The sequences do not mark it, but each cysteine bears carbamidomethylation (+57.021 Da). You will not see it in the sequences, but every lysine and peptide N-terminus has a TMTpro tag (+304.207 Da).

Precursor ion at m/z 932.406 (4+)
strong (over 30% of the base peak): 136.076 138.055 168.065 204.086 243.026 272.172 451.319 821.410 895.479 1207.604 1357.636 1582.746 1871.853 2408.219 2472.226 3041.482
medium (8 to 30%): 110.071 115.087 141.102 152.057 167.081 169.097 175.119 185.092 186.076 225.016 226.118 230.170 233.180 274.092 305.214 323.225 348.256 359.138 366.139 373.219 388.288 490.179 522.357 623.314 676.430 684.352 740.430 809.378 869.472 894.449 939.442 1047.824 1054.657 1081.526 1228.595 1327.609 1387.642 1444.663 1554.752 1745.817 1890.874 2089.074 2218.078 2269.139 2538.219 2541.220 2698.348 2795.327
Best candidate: TYDHPYFEPQYGSPAEEDDDEQGESYTPR
Match confidence: 90%
Other contenders: none in contention
Modifications: only the fixed ones; Matched intensity: 29%; Cleavages seen: 12 of 28; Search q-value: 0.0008; Taxon: Rattus norvegicus
Ion assignments: 110.071 [immonium H], 136.076 [immonium Y], 175.119 [y1], 272.172 [y2], 305.214 [tag ion], 373.219 [y3], 623.314 [y5], 684.352 [b3], 809.378 [y7], 821.410 [b4], 1081.526 [b6], 1228.595 [b7], 1357.636 [b8], 1554.752 [a10], 1582.746 [b10], 1745.817 [b11], 1871.853 [b13-H2O]

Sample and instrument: Material from Rattus norvegicus was analysed. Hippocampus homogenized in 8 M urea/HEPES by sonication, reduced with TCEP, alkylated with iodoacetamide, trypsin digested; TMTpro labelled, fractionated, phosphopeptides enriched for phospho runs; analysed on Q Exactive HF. Conditions of this sample: material: hippocampus; time: aged (70 weeks old at start); extract: phosphopeptide enrichment; tmt mix: ethanol gavage and water gavage rats; fraction: 4. Proteins were subjected to digestion with trypsin. Note that the instrument was Q Exactive HF.